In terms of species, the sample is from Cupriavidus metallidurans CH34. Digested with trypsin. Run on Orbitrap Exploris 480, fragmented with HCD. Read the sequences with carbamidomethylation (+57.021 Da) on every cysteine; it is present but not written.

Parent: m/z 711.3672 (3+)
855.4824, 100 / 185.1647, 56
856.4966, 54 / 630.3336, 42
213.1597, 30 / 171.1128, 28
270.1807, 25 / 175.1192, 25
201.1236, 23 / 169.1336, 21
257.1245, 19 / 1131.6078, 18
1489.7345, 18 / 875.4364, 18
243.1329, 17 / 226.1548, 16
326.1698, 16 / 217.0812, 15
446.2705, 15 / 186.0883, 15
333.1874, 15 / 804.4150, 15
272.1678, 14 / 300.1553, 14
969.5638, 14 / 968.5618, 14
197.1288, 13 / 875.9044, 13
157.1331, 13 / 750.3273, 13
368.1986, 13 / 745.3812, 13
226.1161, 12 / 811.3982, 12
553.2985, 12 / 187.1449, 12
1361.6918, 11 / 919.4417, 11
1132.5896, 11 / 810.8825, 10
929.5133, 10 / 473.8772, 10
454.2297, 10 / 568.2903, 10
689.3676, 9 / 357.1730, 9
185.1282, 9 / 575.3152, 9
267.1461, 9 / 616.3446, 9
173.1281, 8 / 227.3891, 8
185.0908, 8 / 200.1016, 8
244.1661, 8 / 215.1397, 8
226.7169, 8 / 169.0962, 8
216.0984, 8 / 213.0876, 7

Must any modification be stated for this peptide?
Modifications to report: none.

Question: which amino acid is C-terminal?
That is arginine (R).

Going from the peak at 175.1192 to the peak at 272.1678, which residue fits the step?
A gap of 97.0486 fits proline (P), residue mass 97.0528.

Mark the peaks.
175.1192 [y1 +R], 272.1678 [y2 +P], 267.1461 [y4++ +FN], 630.3336 [y5 +P], 855.4824 [y7 +PK], 968.5618 [y8 +L], 1361.6918 [y11 +DDY], 1489.7345 [y13 +GA], 745.3812 [y13++], 810.8825 [y14++ +M], 213.1597 [b2 +IV], 270.1807 [b3 +G], 185.1647 [a2], 300.1553 [int(GLE)], 969.5638 [y8 isotope]

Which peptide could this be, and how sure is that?
IVGLEMGADDYLPKPFNPR
Estimated confidence: 99%